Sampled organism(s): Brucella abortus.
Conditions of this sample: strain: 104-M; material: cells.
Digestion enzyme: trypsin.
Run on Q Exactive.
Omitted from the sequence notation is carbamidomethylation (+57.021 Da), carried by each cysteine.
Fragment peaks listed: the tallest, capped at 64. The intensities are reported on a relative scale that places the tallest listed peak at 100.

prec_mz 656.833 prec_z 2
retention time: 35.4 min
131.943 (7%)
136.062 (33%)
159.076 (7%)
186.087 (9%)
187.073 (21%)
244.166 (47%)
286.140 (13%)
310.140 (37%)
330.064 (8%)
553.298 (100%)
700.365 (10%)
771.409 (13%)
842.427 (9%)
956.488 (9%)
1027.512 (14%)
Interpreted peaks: 244.166: y2 +PK | 553.298: y5 +PPD | 700.365: y6 +F | 771.409: y7 +A | 842.427: y8 +A | 956.488: y9 +N | 1027.512: y10 +A | 187.073: b2 +GE | 286.140: b3 +V | 159.076: a2 | 186.087: internal AN | 310.140: internal PPD
First choice: GEVANAAFPPDPK
Confidence: 0.99
Mods: none
Elemental formula: C59H89N15O19
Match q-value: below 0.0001
Source protein: Carboxyl-terminal protease (BruAb1_1816, Q57B53)
Location: 425-437
Neutral mass: 1311.651 Da